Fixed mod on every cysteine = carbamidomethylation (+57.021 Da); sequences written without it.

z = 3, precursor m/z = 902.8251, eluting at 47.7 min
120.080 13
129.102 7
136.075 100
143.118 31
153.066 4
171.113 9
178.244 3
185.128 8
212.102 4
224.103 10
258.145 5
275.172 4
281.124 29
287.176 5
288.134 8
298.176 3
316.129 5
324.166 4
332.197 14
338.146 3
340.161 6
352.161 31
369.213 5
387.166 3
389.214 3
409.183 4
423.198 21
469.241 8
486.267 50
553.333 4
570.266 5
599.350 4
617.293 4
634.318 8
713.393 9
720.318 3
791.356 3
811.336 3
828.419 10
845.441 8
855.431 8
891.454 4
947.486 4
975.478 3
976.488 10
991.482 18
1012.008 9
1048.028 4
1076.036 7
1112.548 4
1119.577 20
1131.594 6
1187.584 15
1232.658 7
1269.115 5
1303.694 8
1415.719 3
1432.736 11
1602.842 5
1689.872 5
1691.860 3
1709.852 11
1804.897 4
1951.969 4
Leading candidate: LAFLPSLALAPQGTITHFGSHVEATK - 0.90
Mods: none
Elemental formula: C125H196N32O35
Error: -0.2 ppm
Backbone bonds with an ion: 8 of 25
Measured neutral mass: 2705.453 Da
Residues the ladder does not order: L1-A2, P5-A8, L9-A10, P11-T16, G19-K26
Fragment ions:
828.419,y8
975.478,y9
1112.548,y10
1709.852,y16
855.431,y16++
947.486,y18++
1131.594,y22++
185.128,b2
332.197,b3
129.102,y1-H2O
1691.860,y16-H2O
120.080,imm. F

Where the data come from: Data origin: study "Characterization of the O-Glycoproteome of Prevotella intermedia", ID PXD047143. Sample from Prevotella intermedia ATCC 25611 = DSM 20706. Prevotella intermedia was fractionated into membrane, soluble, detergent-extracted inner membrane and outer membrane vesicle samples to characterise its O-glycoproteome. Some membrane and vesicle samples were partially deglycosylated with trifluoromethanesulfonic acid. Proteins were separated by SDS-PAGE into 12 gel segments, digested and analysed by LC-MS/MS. Sample conditions: strain: ATCC 25611. The protease here was trypsin. The spectra were recorded on Orbitrap Fusion Lumos.